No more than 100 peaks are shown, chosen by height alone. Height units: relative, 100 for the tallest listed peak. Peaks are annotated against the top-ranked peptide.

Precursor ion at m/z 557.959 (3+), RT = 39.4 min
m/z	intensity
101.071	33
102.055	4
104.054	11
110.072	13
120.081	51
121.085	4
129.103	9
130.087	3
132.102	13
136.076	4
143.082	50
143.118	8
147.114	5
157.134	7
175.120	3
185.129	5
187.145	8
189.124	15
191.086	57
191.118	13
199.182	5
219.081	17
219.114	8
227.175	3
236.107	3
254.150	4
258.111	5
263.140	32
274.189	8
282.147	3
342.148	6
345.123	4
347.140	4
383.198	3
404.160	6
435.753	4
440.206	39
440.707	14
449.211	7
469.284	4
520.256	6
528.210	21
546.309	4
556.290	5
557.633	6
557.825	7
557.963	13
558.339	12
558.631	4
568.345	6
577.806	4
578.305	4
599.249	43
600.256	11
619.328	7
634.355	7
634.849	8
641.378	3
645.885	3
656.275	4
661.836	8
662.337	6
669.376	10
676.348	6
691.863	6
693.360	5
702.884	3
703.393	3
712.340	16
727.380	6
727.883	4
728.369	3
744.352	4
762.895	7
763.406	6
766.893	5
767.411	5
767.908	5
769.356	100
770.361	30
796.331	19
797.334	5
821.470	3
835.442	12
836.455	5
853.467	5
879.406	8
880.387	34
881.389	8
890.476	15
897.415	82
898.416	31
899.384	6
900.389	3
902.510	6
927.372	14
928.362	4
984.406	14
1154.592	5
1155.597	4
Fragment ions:
ion	m/z
y(1)	147.114
y(4)	546.309
y(6)	821.470
y(9)(2+)	577.806
y(10)(2+)	634.355
y(11)(2+)	691.863
y(12)(2+)	727.380
y(13)(2+)	762.895
b(2)	219.114
y(1)-H2O	129.103
y(1)-NH3	130.087
y(5)-NH3	676.348
a(2)	191.118
imm. E	102.055
imm. F	120.081
imm. F isotope	121.085
y(9)(2+) isotope	578.305
y(12)(2+) isotope	727.883
Peptide matches:
1. FAADIGFEKFWNVK, 0.90
Modified residues: none | Formula: C82H114N18O20 | Intensity explained: 13% | Bonds covered: 8 of 13 | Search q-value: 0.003 | Precursor neutral mass: 1670.855 Da | Peptide ends: one end was not made by the enzyme | Order not fixed by the main ion series: G6-E8, K9-F10, W11-V13

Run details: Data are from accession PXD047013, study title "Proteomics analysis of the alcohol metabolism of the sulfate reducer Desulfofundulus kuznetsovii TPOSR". The sample under study is from Desulfofundulus sp. TPOSR. Cell pellets sonicated in Tris-HCl, reduced (DTT), denatured (urea), alkylated (acrylamide), protein aggregation capture on magnetic beads, trypsin digestion, C8 cleanup; nanoLC C18 50 min gradient, Orbitrap Exploris 480 MS/MS, label-free quantification. Sample conditions: strain: TPOSR (DSM 110707); genome: GCF_011393055.1; material: cells; treatment: lactate (20 mM) as electron donor; time: mid-exponential phase. Proteolysis was carried out with trypsin. The measurements used Orbitrap Exploris 480 as the mass spectrometer and HCD for fragmentation.